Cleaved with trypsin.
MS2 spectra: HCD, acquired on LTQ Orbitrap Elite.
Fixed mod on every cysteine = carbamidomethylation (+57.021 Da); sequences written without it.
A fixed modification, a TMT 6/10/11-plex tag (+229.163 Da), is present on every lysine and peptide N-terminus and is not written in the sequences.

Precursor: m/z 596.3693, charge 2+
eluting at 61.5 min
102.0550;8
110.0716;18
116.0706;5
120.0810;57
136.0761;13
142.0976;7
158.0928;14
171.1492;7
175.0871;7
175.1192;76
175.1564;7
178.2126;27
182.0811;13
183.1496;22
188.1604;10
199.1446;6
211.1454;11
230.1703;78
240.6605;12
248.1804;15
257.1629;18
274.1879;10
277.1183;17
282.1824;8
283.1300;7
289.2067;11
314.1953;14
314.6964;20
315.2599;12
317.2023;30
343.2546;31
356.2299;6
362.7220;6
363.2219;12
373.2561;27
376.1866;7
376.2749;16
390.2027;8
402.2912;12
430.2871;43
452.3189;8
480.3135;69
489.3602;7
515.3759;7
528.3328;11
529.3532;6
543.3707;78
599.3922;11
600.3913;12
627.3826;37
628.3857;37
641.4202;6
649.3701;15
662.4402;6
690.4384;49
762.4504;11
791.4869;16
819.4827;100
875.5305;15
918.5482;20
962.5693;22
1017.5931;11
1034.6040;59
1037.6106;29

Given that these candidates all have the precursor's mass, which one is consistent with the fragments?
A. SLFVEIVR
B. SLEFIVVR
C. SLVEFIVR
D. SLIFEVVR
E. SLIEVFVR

Answer: D
Ion matches (b and y): 7 for A, 9 for B, 8 for C, 12 for D and 9 for E.

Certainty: near certain, 99%
Annotation: 175.1192 -> y1; 274.1879 -> y2; 373.2561 -> y3; 649.3701 -> y5; 762.4504 -> y6; 875.5305 -> y7; 317.2023 -> b1; 430.2871 -> b2; 543.3707 -> b3; 690.4384 -> b4; 819.4827 -> b5; 918.5482 -> b6; 158.0928 -> y1-17; 257.1629 -> y2-17; 356.2299 -> y3-17; 289.2067 -> a1; 402.2912 -> a2; 515.3759 -> a3; 662.4402 -> a4; 791.4869 -> a5; 171.1492 -> int. VV-28; 199.1446 -> int. VV; 277.1183 -> int. FE; 376.1866 -> int. FEV; 390.2027 -> int. IFE; 102.0550 -> immonium E; 120.0810 -> immonium F; 230.1703 -> intact tag